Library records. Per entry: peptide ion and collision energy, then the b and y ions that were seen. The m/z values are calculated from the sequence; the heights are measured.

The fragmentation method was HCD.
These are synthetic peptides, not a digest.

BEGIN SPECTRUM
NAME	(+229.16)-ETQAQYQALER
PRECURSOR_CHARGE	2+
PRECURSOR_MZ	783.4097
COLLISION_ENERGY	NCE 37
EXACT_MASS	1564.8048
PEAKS
175.119,939 y1+
304.162,80 y2+
359.213,649 b1+
417.246,90 y3+
460.260,270 b2+
488.283,150 y4+
588.319,529 b3+
616.341,110 y5+
659.356,470 b4+
779.405,170 y6+
787.415,999 b5+
907.463,190 y7+
950.478,370 b6+
978.500,380 y8+
1078.537,310 b7+
1106.559,260 y9+
1149.574,280 b8+
1207.607,639 y10+
1262.658,80 b9+
1391.700,220 b10+
END SPECTRUM

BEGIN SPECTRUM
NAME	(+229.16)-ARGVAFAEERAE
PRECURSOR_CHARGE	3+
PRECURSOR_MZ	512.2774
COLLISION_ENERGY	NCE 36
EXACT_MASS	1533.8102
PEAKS
229.158,150 b2++
257.669,60 b3++
301.207,30 b1+
307.203,20 b4++
342.721,130 b5++
375.199,360 y3+
416.256,220 b6++
426.198,20 y7++
451.774,230 b7++
457.308,10 b2+
504.241,390 y4+
516.295,679 b8++
580.817,999 b9++
633.284,370 y5+
684.435,70 b5+
704.321,509 y6+
831.504,40 b6+
851.389,210 y7+
902.541,50 b7+
922.427,110 y8+
1021.495,20 y9+
1031.583,30 b8+
1078.516,40 y10+
END SPECTRUM

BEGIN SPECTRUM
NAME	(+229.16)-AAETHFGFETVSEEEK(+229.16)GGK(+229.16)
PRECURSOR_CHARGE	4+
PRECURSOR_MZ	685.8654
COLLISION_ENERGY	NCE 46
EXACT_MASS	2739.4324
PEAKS
301.207,240 b1+
370.200,310 b5++
372.244,270 b2+
376.276,260 y1+
424.292,50 y4++
433.297,90 y2+
443.735,70 b6++
472.245,150 b7++
488.813,30 y5++
490.319,200 y3+
501.287,899 b3+
545.780,10 b8++
553.335,40 y6++
602.335,999 b4+
610.301,20 b9++
617.856,20 y7++
661.372,80 y8++
710.906,30 y9++
739.394,110 b5+
761.430,30 y10++
847.577,30 y4+
976.619,20 y5+
1321.736,30 y8+
END SPECTRUM

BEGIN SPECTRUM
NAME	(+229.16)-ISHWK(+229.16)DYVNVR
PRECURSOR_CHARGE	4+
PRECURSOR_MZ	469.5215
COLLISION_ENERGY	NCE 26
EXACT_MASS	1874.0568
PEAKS
175.119,64 y1+
284.176,226 b3++
343.254,32 b1+
370.899,387 b5+++
377.216,161 b4++
388.230,161 y3+
409.241,999 b6+++
430.286,193 b2+
436.914,64 y8+++
463.596,258 b7+++
482.600,32 y9+++
487.299,290 y4+
496.619,129 b8+++
534.633,64 b9+++
561.827,838 y7++
567.345,516 b3+
567.656,32 b10+++
650.362,387 y5+
654.867,741 y8++
765.389,322 y6+
END SPECTRUM

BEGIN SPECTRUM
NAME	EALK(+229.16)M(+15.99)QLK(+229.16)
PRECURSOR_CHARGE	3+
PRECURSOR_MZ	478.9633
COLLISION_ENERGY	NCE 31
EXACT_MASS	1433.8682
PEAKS
201.087,161 b2+
245.184,20 y2++
309.213,10 y3++
314.171,20 b3+
336.218,30 b4++
376.276,999 y1+
382.731,101 y4++
409.736,40 b5++
473.765,30 b6++
489.360,787 y2+
561.359,353 y5++
617.418,353 y3+
617.901,91 y6++
653.420,313 y7++
671.429,141 b4+
764.454,141 y4+
818.464,30 b5+
END SPECTRUM

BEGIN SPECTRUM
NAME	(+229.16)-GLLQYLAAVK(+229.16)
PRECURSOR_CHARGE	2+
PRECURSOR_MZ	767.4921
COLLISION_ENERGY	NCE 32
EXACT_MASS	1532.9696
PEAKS
287.192,230 b1+
376.276,999 y1+
400.276,669 b2+
475.344,470 y2+
513.360,699 b3+
546.381,639 y3+
617.418,839 y4+
641.418,859 b4+
730.502,639 y5+
804.482,739 b5+
893.566,639 y6+
917.566,689 b6+
988.603,599 b7+
1021.624,500 y7+
1059.640,599 b8+
1134.708,390 y8+
1158.708,480 b9+
1247.792,90 y9+
END SPECTRUM

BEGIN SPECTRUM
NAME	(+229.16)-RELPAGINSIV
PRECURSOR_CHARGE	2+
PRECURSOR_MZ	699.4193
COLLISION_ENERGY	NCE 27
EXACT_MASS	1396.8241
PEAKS
231.170,50 y2+
386.271,10 b1+
432.245,10 y4+
483.800,50 b7++
515.314,40 b2+
540.822,160 b8++
584.338,729 b9++
628.398,70 b3+
640.880,999 b10++
770.441,50 y8+
796.488,20 b5+
853.509,10 b6+
883.525,30 y9+
966.593,50 b7+
1080.636,40 b8+
1167.668,60 b9+
END SPECTRUM

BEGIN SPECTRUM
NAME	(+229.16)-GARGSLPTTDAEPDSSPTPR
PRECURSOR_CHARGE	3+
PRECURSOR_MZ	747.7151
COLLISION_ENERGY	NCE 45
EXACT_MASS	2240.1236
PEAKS
175.119,290 y1+
257.669,60 b3++
272.172,230 y2+
286.179,50 b4++
287.192,50 b1+
329.695,120 b5++
358.229,70 b2+
386.237,100 b6++
434.764,80 b7++
470.272,200 y4+
485.288,70 b8++
514.330,50 b3+
535.811,70 b9++
593.325,999 b10++
628.843,160 b11++
644.336,759 y6+
658.383,60 b5+
693.365,180 b12++
759.363,170 y7+
771.467,90 b6+
856.416,460 y8+
969.568,40 b8+
985.458,60 y9+
1056.496,150 y10+
1171.523,60 y11+
1185.642,250 b10+
1272.570,40 y12+
1385.722,40 b12+
END SPECTRUM

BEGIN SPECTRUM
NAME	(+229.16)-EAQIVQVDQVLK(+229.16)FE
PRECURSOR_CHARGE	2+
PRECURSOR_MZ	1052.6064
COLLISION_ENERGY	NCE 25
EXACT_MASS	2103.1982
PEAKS
359.213,240 b1+
430.250,180 b2+
558.308,310 b3+
652.387,250 y3+
671.393,460 b4+
765.471,190 y4+
770.461,549 b5+
864.539,70 y5+
898.520,250 b6+
905.546,999 b12++
979.080,789 b13++
992.598,460 y6+
997.588,270 b7+
1107.625,270 y7+
1112.615,430 b8+
1206.693,150 y8+
1240.673,60 b9+
1334.752,200 y9+
1339.742,60 b10+
1433.820,100 y10+
1452.826,50 b11+
END SPECTRUM

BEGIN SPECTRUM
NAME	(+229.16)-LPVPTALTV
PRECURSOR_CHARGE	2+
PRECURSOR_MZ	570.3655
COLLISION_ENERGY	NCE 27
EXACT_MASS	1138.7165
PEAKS
118.086,28 y1+
219.134,736 y2+
332.218,55 y3+
343.254,111 b1+
440.307,14 b2+
539.375,624 b3+
601.356,69 y6+
737.476,250 b5+
808.513,999 b6+
921.597,569 b7+
END SPECTRUM

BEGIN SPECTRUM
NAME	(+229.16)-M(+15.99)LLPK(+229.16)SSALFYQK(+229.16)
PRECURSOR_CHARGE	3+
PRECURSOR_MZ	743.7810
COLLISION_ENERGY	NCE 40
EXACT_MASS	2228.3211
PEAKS
376.276,569 y1+
377.206,180 b1+
490.290,150 b2+
504.334,410 y2+
572.862,20 b6++
603.374,130 b3+
616.378,50 b7++
651.896,80 b8++
667.398,549 y3+
700.427,120 b4+
708.438,90 b9++
765.458,40 y9++
781.973,30 b10++
813.985,769 y10++
814.466,999 y4+
870.527,190 y11++
927.069,100 y12++
927.550,380 y5+
998.587,190 y6+
1085.619,200 y7+
1172.651,240 y8+
1529.909,20 y9+
1626.962,80 y10+
1854.060,60 b12+
END SPECTRUM

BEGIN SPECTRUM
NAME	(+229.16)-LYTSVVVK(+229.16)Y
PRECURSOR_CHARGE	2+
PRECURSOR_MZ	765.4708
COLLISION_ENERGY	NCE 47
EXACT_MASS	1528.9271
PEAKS
343.254,999 b1+
506.318,420 b2+
539.339,260 y2+
607.365,400 b3+
638.407,140 y3+
694.397,689 b4+
737.476,80 y4+
793.466,280 b5+
892.534,140 b6+
991.603,20 b7+
1024.624,20 y7+
END SPECTRUM

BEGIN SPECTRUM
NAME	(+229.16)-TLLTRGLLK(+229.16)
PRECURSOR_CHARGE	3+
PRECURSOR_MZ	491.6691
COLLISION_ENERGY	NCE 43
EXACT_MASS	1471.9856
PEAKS
245.184,10 y2++
331.218,340 b1+
376.276,829 y1+
407.771,170 b5++
408.287,70 y5++
436.282,60 b6++
444.302,639 b2+
458.811,40 y6++
489.360,659 y2+
492.824,70 b7++
515.353,70 y7++
549.366,60 b8++
557.386,440 b3+
571.895,120 y8++
602.444,110 y3+
658.434,999 b4+
871.556,10 b6+
916.614,10 y6+
984.640,20 b7+
END SPECTRUM